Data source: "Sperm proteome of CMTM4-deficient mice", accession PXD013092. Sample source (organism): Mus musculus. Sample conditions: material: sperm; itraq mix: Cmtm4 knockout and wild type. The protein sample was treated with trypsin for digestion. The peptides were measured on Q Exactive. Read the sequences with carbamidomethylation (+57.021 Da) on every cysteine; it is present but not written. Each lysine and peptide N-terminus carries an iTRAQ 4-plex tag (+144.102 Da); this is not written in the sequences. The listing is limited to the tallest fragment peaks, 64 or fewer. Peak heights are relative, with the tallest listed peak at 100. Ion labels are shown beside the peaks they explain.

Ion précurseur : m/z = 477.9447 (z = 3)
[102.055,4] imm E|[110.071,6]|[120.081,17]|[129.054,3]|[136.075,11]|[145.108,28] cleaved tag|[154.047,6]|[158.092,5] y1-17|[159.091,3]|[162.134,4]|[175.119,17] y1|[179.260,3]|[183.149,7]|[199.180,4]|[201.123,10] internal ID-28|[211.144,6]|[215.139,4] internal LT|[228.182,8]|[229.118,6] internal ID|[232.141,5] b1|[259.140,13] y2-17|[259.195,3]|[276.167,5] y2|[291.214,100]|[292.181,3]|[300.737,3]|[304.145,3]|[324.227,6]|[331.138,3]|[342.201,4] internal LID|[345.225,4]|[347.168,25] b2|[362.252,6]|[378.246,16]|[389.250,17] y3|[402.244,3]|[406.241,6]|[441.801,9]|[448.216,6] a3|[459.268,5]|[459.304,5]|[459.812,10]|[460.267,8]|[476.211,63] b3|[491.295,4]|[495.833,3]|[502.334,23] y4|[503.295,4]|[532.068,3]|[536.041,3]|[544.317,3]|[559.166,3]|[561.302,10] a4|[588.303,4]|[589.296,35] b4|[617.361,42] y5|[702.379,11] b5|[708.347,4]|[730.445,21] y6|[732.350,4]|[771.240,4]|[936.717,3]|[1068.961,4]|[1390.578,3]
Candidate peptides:
1. SDEILIDILTR - 0.99
Chemical formula: C60[13C]3H110N15[15N]O21
Explained intensity: 52%
Cleavages seen: 10 of 10
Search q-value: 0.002
Protein match: Hexokinase-1 (Hk1, P17710)
Location: 88-98
Organism: Mus musculus
Observed mass: 1430.812 Da
Peptide ends: one end was not made by the enzyme